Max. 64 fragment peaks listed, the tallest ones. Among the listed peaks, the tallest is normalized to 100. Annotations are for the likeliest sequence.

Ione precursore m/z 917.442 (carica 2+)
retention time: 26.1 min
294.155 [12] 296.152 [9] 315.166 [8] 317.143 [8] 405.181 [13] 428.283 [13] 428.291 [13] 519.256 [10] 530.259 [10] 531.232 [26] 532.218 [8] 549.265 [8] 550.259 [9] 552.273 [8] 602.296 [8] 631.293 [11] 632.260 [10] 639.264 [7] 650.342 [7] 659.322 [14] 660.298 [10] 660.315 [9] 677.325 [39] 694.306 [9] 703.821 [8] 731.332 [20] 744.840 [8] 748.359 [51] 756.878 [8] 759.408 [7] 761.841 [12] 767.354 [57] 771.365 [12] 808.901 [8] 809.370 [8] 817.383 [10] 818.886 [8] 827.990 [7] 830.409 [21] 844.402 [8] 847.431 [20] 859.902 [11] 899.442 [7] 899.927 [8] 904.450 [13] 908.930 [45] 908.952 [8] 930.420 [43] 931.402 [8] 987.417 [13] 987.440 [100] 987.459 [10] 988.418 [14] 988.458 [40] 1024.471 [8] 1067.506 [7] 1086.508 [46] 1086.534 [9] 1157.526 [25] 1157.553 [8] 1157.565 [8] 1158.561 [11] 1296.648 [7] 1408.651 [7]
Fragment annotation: y5 639.264, y6 +K 767.354, y7 +Y 930.420, y8 +G 987.440, y9 +V 1086.508, y10 +A 1157.553, y14^2+ 817.383, b5 530.259, b6 +F 677.325, b7 +A 748.359, b8 +V 847.431, b9 +G 904.450, b10 +Y 1067.506, b12 +KT 1296.648, b15^2+ +DEF 844.402, y3-18 405.181, y13-17^2+ 744.840, b6-18 659.322, b6-17 660.298, b7-17 731.332, b8-17 830.409, precursor-17^2+ 908.930, internal TQS 317.143, y10 isotope 1158.561
Possible peptides:
  VTQSNFAVGYKTDEFQ, probability 0.99
Modifications: none
Molecular formula: C82H120N20O28
Monoisotopic mass: 1832.8581 Da
Share of listed intensity explained: 57%
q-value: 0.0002
Protein match: Non-selective voltage-gated ion channel VDAC1 (Vdac1, Q60932)
Residues: 177-192
Species: Mus musculus
Measured neutral mass: 1832.869 Da

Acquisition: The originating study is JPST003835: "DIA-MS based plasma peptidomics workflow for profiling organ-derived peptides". This sample is of Mus musculus origin. Endogenous peptide extraction from mouse plasma (6 µL equivalent) and organs (400 µg equivalent); timsTOF HT LC-MS with DDA and DIA acquisition; some liver DDA runs compare precursor charge ranges 1-5 and 2-5. Which protease was used? None; the peptides were measured undigested. Recorded on timsTOF HT.